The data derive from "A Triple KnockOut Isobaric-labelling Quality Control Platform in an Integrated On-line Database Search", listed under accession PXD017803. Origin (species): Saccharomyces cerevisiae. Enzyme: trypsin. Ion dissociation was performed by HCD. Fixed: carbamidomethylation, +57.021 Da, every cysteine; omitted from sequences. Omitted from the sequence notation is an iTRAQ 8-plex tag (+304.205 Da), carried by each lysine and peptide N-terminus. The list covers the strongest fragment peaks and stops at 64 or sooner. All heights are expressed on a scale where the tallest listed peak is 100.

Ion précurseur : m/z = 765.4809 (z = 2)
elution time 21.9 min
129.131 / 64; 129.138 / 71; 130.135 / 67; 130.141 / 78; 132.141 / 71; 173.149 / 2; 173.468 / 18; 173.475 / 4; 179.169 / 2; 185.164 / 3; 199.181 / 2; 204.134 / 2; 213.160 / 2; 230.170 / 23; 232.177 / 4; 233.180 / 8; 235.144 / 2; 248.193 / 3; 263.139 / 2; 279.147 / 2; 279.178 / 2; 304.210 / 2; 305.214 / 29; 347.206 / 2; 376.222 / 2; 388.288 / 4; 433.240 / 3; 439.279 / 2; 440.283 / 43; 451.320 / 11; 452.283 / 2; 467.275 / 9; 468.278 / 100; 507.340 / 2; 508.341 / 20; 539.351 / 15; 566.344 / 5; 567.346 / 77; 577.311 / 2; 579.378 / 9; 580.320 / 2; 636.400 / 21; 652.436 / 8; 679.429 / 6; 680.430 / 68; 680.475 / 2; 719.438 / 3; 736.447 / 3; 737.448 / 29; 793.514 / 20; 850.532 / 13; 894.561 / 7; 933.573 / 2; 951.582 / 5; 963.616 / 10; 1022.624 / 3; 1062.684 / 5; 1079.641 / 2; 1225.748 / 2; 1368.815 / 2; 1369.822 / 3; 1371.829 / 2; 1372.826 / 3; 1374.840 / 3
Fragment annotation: 185.164 = int. VL-CO, 213.160 = int. VL, 305.214 = cleaved tag, 440.283 = a1, 451.320 = y1, 468.278 = b1, 508.341 = y2, 539.351 = a2, 567.346 = b2, 579.378 = y3, 636.400 = y4, 652.436 = a3, 680.430 = b3, 719.438 = y5-H2O, 737.448 = y5, 793.514 = b4, 850.532 = y6, 894.561 = b5, 933.573 = b6-H2O, 951.582 = b6, 963.616 = y7, 1022.624 = b7, 1062.684 = y8, 1079.641 = b8
Peptide: YVLITGAGK
Assignment confidence: near certain, 99%
Mods: only the fixed ones | Molecular formula: C57[13C]14H120N16[15N]2O18 | Precursor mass error: +2.2 ppm | Intensity explained: 51% | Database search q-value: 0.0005 | Protein match: Fatty acid synthase subunit alpha (FAS2, P19097) | Observed mass: 1528.947 Da | Residues whose order the peaks leave open: none